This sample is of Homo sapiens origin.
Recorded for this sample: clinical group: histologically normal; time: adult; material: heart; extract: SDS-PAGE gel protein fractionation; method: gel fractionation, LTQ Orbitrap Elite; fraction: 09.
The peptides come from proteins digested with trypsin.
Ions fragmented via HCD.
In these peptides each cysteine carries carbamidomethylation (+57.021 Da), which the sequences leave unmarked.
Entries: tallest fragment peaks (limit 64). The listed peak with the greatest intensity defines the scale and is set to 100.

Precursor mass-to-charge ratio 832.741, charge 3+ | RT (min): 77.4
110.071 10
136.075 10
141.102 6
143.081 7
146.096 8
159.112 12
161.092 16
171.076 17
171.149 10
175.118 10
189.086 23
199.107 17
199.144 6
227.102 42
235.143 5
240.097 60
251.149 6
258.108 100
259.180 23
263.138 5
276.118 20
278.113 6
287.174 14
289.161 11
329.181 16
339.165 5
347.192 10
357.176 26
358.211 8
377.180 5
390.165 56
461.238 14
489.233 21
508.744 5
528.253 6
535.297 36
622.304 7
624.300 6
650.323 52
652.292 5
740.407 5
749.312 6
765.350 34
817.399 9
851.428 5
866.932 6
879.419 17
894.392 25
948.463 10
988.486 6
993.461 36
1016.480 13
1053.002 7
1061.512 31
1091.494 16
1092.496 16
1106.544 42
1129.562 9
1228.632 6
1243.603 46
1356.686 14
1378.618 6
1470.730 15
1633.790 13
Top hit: TSSVPEYVYNLHLVEN(deam)DFVGGR
Certainty: secure, 99%
Could also be: none close
Calculated mass: 2495.1969 Da
Bonds covered: 17 of 21
Labelled peaks: imm H 110.07 | imm Y 136.08 | a2 161.09 | b2-H2O 171.08 | y1 175.12 | b2 189.09 | internal-PE-CO 199.11 | internal-PE 227.10 | internal-YV-CO 235.14 | internal-LH 251.15 | b3-H2O 258.11 | internal-YV 263.14 | b3 276.12 | internal-YN 278.11 | y3 289.16 | b4-H2O 357.18 | internal-VYN 377.18 | internal-PEY 390.17 | internal-VPEY 489.23 | internal-YNLH 528.25 | y5 535.30 | y11 2+ 622.30 | y6 650.32 | internal-PEYVY 652.29 | y7 765.35 | y14 2+ 817.40 | y15 2+ 866.93 | y8 894.39 | y16 2+ 948.46 | y9 993.46 | y18-NH3 2+ 1053.00 | y18 2+ 1061.51 | y10 1106.54 | y11 1243.60 | y12 1356.69 | y13 1470.73 | y14 1633.79